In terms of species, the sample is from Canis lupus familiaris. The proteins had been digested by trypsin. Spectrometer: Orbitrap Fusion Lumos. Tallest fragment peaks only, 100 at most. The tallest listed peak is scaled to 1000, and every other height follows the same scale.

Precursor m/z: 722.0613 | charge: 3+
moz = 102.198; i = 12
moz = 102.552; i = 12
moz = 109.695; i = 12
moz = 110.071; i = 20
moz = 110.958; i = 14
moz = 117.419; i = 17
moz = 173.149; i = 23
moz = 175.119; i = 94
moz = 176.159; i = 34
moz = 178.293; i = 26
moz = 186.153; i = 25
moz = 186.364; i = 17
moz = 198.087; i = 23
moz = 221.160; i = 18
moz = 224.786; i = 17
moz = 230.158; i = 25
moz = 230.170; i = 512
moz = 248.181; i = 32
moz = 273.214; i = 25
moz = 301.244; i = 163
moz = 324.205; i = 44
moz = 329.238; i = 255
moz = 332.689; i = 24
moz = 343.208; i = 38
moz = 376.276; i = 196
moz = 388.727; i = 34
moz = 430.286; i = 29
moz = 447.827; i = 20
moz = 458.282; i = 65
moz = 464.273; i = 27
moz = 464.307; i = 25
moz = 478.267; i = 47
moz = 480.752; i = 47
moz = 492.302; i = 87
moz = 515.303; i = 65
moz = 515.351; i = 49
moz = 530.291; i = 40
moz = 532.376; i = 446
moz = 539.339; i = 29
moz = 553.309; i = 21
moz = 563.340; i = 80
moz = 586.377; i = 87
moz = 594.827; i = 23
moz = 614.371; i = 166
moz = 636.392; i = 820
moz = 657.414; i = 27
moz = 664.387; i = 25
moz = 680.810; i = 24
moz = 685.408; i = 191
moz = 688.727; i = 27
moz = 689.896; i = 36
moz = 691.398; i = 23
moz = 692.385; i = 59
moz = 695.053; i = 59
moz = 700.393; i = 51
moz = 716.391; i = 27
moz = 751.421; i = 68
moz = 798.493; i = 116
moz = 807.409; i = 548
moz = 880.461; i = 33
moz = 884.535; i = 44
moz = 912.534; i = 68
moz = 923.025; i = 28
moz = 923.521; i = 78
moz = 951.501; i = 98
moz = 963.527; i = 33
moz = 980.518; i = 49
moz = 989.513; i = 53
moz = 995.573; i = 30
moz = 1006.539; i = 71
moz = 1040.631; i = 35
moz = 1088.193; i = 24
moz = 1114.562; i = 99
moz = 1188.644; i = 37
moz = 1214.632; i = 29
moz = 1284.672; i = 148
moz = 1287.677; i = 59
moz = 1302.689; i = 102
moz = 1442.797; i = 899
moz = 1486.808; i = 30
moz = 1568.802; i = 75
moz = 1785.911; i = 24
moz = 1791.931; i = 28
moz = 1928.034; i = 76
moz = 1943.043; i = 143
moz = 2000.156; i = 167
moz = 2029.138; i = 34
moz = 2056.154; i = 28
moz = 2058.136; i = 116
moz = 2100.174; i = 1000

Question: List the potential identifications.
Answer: [TMT6plex]-K[Succinyl]GVAINM[Oxidation]VTEEDK[TMT6plex]R [very likely, 90%]

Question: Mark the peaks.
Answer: 175.119 = y1, 532.376 = y2, 324.205 = y3^2+, 388.727 = y4^2+, 1006.539 = y6, 553.309 = y7^2+, 458.282 = b1, 515.303 = b2, 614.371 = b3, 685.408 = b4, 343.208 = b4^2+, 798.493 = b5, 912.534 = b6, 530.291 = b7^2+, 515.351 = y2-17, 989.513 = y6-17, 1188.644 = y8-64, 1302.689 = y9-64, 1486.808 = y11-64, 995.573 = b7-64, 1568.802 = b12-64, 430.286 = a1, 586.377 = a3, 657.414 = a4, 884.535 = a6, 716.391 = precursor-17^3+, 230.170 = tag ion

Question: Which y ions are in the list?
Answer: y1, y2, y3, y4, y6 and y7.